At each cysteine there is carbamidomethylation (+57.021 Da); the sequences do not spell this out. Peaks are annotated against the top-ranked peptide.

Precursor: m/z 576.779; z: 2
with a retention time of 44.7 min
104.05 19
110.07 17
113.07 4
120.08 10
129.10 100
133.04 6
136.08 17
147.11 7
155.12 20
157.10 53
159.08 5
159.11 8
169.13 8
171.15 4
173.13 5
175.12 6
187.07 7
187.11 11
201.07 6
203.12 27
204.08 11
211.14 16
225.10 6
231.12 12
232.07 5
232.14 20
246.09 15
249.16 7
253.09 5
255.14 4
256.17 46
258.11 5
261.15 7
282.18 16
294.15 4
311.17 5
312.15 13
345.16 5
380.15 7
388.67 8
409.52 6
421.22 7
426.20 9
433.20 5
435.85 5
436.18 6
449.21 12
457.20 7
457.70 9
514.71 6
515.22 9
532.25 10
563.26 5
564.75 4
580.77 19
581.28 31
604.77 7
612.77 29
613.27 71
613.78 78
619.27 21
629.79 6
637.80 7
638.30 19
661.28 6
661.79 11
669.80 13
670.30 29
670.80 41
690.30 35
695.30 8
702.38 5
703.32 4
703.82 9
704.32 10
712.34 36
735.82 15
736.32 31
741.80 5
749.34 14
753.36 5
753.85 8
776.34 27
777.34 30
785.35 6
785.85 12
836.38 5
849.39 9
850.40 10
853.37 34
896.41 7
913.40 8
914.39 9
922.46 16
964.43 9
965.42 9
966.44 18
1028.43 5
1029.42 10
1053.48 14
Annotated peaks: y1-H2O at 129.10, imm. Y at 136.08, y1 at 147.11, a2 at 159.11, b2 at 187.11, y2 at 261.15, b3-H2O at 282.18, y6 at 619.27, y7 at 690.30, y8 at 853.37, y9 at 966.44, y10 at 1053.48
Match: VSLYAGEGDNK 90%
Modifications: none
Theoretical neutral mass: 1151.5459 Da
Share of listed intensity explained: 20%
Backbone bonds with an ion: 7 of 10
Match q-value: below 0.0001
Observed mass: 1151.543 Da
Likely also present: GVVMNPVDHPM[Oxidation]GGGEGR (3+, m/z 575.60): b2 at 157.10, y1 at 175.12, y2 at 232.14, b3 at 256.17, y6 at 532.25, y8 at 776.34, y9 at 913.40

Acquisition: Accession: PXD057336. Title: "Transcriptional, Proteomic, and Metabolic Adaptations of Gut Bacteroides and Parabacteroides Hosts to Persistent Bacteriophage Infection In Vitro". Enzyme: trypsin. The mass spectrometer used was Orbitrap Exploris 480, with HCD as the fragmentation method.